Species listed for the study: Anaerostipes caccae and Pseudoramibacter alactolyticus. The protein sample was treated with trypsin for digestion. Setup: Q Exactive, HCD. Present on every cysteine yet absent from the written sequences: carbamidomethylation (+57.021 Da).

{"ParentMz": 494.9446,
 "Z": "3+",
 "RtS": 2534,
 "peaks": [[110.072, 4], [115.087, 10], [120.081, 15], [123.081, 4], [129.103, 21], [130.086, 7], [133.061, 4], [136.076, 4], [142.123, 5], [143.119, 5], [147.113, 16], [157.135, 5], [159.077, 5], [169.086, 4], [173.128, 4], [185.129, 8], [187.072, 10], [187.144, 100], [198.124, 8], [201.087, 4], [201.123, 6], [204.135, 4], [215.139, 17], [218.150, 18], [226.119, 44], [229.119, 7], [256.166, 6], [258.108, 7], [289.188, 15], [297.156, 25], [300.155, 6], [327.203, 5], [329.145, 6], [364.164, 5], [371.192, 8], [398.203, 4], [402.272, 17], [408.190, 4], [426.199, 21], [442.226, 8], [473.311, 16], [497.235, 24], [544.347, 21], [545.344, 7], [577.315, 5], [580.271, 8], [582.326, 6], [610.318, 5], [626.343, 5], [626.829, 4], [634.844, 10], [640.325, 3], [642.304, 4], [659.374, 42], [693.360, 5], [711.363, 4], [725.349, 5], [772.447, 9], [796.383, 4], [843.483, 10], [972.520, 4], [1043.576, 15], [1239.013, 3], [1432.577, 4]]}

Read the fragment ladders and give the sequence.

The precursor appears at m/z 494.9446 with charge 3+; its neutral mass is 1481.812 Da.

Series: y; read from: C-terminus; start: water plus a proton (19.018):
y1 147.113: +128.095 = K
y2 218.150: +71.037 = A
y3 289.188: +71.038 = A
y4 402.272: +113.084 = L/I
y5 473.311: +71.039 = A
y6 544.347: +71.036 = A
y7 659.374: +115.027 = D
y8 772.447: +113.073 = L/I
y9 843.483: +71.036 = A
y11 1043.576: +200.093 = possibly A + E (order not shown)
The last y ion falls 439.24 short of MH+, which corresponds to a gap, left open

b series, read from the N-terminus, starting from a proton (1.007):
b2 215.139: +214.132 = possibly L/I + T (order not shown)
b? 640.325: +425.186 = a gap, left open
b? 711.363: +71.038 = A

Between the cleavages of b 215.139 and y 1043.576, by the precursor mass: 225.11 = possibly P + Q (order not shown)

These steps get as far as <214.132><225.11><200.093>ALDAALAAK, leaving the gaps open. Mass does not tell L from I, so L stands for either.

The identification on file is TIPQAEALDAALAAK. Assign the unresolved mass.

214.132: TI, 214.132 by calculation
225.11: PQ, 225.111 by calculation
200.093: AE, 200.080 by calculation
Calculated mass 1481.809 Da; observed 1481.812 Da.

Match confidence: 99%
Ions assigned:
y1: 147.113
y2: 218.150
y3: 289.188
y4: 402.272
y5: 473.311
y6: 544.347
y7: 659.374
y8: 772.447
y9: 843.483
y11: 1043.576
y13++: 634.844
b2: 215.139
b6: 640.325
b7: 711.363
y1-H2O: 129.103
y1-NH3: 130.086
y2-NH3: 201.123
y12-H2O++: 577.315
y13-NH3++: 626.343
b7-H2O: 693.360
a2: 187.144
AL-CO internal: 157.135
DA-CO internal: 159.077
AL internal: 185.129
DA internal: 187.072
PQ-CO internal: 198.124
AE internal: 201.087
PQ internal: 226.119
LD internal: 229.119
AAL internal: 256.166
DAA internal: 258.108
PQA internal: 297.156
ALD internal: 300.155
AALA internal: 327.203
QAE internal: 329.145
ALDA internal: 371.192
PQAE internal: 426.199
PQAEA internal: 497.235
PQAEAL internal: 610.318